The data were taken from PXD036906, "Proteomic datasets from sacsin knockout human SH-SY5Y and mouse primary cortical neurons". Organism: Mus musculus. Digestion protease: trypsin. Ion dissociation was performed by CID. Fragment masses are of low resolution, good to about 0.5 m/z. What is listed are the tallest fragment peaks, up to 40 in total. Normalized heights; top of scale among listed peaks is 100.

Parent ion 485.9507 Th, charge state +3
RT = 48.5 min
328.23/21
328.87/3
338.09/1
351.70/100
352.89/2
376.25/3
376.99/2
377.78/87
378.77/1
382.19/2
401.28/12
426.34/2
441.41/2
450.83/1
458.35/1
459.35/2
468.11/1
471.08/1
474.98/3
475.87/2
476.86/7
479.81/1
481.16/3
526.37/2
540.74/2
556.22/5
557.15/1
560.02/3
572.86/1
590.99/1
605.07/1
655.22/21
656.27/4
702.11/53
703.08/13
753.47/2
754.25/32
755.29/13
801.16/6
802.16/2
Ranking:
  [TMT6plex]-VQVVVPEAETR (prob. 0.99)
PTMs: a TMT 6/10/11-plex tag on the N-terminus; Chemical formula: C61[13C]4H111N16[15N]O20; Precursor error: +0.5 ppm; Species: Mus musculus; Residues whose order the peaks leave open: Q2-V3, E7-A8, E9-R11
Peaks accounted for:
b(4)++	328.23
b(1)	328.87
y(6)++	351.70
b(5)++	377.78
y(7)++	401.28
b(6)++	426.34
b(8)++	526.37
b(3)	556.22
b(3) M+1	557.15
b(4)	655.22
b(4) M+1	656.27
y(6)	702.11
y(6) M+1	703.08
b(5)	754.25
b(5) M+1	755.29
y(7)	801.16
y(7) M+1	802.16